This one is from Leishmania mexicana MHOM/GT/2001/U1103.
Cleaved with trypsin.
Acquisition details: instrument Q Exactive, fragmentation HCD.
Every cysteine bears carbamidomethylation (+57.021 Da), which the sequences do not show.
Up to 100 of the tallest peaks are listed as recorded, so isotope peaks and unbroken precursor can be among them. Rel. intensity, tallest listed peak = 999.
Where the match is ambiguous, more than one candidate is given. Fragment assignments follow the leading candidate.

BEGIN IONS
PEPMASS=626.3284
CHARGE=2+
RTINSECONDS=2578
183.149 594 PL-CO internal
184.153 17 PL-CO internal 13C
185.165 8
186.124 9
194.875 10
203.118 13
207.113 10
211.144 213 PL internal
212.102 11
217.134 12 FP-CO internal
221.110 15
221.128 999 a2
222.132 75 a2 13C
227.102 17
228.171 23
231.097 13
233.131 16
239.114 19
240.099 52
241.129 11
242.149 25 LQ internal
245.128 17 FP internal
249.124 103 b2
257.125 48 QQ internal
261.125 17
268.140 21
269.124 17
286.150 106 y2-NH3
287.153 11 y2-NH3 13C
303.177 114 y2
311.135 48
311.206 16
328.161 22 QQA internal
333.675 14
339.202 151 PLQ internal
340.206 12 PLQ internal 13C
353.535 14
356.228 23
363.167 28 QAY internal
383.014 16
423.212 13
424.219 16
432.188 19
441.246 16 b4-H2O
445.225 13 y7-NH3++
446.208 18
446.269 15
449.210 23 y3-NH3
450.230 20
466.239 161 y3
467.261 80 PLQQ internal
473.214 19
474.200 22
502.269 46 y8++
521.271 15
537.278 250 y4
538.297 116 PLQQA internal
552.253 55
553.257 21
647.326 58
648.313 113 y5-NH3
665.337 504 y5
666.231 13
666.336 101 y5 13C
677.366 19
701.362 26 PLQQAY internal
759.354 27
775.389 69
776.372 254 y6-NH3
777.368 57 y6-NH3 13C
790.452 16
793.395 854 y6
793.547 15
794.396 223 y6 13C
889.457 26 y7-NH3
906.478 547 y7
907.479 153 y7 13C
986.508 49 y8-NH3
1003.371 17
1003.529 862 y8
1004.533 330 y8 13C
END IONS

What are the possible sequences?
TFPLQQAYQR
How sure: 99%